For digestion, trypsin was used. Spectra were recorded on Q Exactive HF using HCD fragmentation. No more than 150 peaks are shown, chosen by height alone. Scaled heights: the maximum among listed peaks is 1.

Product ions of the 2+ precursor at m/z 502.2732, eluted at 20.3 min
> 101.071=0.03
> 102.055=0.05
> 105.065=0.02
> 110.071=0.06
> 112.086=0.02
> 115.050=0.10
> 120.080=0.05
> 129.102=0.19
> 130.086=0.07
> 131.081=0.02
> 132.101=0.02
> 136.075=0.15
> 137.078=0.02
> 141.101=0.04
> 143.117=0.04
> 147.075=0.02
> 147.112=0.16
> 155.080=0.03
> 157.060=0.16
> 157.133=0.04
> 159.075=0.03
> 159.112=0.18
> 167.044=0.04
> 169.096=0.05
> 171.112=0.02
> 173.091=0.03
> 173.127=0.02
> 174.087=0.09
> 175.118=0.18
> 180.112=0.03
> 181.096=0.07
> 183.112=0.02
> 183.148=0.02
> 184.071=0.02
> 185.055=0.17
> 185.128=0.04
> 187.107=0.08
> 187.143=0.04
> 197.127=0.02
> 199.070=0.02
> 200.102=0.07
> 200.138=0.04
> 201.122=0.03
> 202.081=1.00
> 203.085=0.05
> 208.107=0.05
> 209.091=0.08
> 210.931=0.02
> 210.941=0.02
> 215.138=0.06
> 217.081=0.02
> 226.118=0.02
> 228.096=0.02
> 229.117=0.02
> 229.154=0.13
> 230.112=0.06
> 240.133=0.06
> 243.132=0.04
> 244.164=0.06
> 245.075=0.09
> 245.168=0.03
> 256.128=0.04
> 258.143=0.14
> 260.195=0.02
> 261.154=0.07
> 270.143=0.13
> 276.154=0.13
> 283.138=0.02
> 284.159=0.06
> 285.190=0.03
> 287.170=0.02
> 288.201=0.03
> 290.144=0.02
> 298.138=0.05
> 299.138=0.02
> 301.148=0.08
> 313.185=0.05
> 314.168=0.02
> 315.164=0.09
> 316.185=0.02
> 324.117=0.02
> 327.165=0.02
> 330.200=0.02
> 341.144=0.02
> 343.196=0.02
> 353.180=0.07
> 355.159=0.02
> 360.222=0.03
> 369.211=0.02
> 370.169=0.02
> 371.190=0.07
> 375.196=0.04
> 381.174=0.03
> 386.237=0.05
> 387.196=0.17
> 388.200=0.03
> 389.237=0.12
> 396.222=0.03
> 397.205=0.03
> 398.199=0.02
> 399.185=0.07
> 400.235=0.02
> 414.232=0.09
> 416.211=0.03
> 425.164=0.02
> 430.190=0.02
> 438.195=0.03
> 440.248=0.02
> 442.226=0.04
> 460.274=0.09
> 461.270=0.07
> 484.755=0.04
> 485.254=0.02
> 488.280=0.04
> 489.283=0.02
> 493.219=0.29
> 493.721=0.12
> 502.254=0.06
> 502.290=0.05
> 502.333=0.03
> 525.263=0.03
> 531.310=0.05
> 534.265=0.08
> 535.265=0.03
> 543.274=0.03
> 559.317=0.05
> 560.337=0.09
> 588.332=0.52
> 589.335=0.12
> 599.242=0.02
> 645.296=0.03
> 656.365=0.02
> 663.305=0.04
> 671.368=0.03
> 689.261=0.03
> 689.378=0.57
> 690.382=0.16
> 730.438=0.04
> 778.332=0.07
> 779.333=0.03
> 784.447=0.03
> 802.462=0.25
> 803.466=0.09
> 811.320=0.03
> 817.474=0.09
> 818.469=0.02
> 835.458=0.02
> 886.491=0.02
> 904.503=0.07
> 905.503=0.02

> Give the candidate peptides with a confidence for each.
SNLTGAALEK
Certainty: 99%

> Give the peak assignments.
102.055 is immonium E, 129.102 is y1-H2O, 130.086 is y1-NH3, 131.081 is internal-TG-CO, 147.112 is y1, 157.133 is internal-AL-CO, 159.075 is internal-TG, 174.087 is a2, 184.071 is b2-H2O, 185.055 is b2-NH3, 185.128 is internal-AL, 187.143 is internal-LT-CO, 197.127 is internal-LT-H2O, 200.102 is internal-GAA, 202.081 is b2, 203.085 is b2 isotope, 215.138 is internal-LT, 230.112 is internal-TGA, 243.132 is internal-LE, 258.143 is y2-H2O, 276.154 is y2, 287.170 is a3, 298.138 is b3-NH3, 301.148 is internal-TGAA, 313.185 is internal-GAAL, 314.168 is internal-ALE, 315.164 is b3, 343.196 is internal-LTGA, 389.237 is y3, 398.199 is b4-H2O, 399.185 is b4-NH3, 416.211 is b4, 460.274 is y4, 531.310 is y5, 588.332 is y6, 589.335 is y6 isotope, 671.368 is y7-H2O, 689.378 is y7, 690.382 is y7 isotope, 784.447 is y8-H2O, 802.462 is y8, 803.466 is y8 isotope